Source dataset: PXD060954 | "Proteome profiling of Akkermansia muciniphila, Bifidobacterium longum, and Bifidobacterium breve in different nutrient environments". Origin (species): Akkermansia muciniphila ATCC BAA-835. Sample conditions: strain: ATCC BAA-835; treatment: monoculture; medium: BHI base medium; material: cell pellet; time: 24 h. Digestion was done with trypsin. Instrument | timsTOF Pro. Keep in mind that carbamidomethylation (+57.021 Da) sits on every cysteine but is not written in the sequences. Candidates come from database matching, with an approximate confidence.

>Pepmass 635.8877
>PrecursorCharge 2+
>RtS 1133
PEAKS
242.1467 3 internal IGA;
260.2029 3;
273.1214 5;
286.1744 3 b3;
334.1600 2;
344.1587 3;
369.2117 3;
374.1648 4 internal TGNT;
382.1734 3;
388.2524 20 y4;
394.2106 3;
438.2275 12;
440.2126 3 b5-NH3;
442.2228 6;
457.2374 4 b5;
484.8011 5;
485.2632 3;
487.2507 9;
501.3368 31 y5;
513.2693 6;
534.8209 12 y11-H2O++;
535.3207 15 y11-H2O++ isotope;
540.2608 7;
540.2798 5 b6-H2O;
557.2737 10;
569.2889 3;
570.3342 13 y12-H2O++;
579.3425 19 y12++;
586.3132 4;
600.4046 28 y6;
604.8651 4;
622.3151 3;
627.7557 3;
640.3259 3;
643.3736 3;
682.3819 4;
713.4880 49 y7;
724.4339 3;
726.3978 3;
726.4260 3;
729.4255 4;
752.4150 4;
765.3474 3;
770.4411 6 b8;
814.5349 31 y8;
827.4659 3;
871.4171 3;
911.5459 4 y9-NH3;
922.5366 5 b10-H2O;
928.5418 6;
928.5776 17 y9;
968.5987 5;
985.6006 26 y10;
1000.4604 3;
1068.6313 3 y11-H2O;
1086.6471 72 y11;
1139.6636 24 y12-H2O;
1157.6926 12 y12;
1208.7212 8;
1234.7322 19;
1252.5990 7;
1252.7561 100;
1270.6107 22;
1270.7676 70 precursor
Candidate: IATGNTLVIGALK (99%)
PTMs: none
Formula: C57H103N15O17
Calculated monoisotopic mass: 1269.7656 Da
Precursor mass error: -3.8 ppm
Matched intensity: 61%
Bond coverage: 9 of 12
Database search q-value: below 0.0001
Protein match: Type II and III secretion system protein (Amuc_1638, B2UM14)
Organism: Akkermansia muciniphila
Measured neutral mass: 1269.761 Da